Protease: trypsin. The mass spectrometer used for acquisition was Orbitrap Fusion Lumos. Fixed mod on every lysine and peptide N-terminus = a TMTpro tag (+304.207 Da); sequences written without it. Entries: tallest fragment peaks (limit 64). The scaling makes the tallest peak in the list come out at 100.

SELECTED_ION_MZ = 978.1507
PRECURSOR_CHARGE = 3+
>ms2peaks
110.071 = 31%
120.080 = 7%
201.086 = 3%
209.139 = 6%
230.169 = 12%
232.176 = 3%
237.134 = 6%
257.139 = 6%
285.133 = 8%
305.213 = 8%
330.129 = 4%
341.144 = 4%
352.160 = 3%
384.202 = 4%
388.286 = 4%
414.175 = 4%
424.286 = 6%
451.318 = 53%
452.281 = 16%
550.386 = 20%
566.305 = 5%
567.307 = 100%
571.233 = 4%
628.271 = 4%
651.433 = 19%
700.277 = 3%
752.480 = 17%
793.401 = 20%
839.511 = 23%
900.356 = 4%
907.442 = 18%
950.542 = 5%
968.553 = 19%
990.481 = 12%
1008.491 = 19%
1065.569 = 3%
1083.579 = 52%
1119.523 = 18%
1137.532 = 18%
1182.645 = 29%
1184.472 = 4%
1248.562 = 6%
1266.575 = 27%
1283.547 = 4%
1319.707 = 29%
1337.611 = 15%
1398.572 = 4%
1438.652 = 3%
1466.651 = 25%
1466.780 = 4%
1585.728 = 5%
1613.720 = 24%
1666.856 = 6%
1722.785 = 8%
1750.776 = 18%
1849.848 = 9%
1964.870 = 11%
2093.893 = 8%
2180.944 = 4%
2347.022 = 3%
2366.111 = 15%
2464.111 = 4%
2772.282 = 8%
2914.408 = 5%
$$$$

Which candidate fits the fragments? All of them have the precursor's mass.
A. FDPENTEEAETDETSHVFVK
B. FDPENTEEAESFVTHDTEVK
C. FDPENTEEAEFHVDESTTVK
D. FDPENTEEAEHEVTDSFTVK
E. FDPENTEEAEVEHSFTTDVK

C, sequence FDPENTEEAEFHVDESTTVK. Matched b and y ions: 14 for A, 14 for B, 26 for C, 15 for D and 14 for E.

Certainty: 99%
Interpreted peaks: 110.071 = imm(H); 120.080 = imm(F); 201.086 = EA internal; 209.139 = HV-CO internal; 237.134 = HV internal; 257.139 = FH-CO internal; 285.133 = FH internal; 305.213 = intact tag; 330.129 = EEA internal; 341.144 = PEN internal; 352.160 = HVD internal; 384.202 = FHV internal; 414.175 = EFH internal; 424.286 = a1; 451.318 = y1; 452.281 = b1; 550.386 = y2; 567.307 = b2; 571.233 = PENTE internal; 651.433 = y3; 700.277 = PENTEE internal; 752.480 = y4; 793.401 = b4; 839.511 = y5; 907.442 = b5; 950.542 = y6-H2O; 968.553 = y6; 990.481 = b6-H2O; 1008.491 = b6; 1065.569 = y7-H2O; 1083.579 = y7; 1119.523 = b7-H2O; 1137.532 = b7; 1182.645 = y8; 1248.562 = b8-H2O; 1266.575 = b8; 1319.707 = y9; 1337.611 = b9; 1438.652 = a10; 1466.651 = b10; 1466.780 = y10; 1585.728 = a11; 1613.720 = b11; 1666.856 = y12; 1722.785 = a12; 1750.776 = b12; 1849.848 = b13; 1964.870 = b14; 2180.944 = b16; 2366.111 = y18; 2464.111 = b19-H2O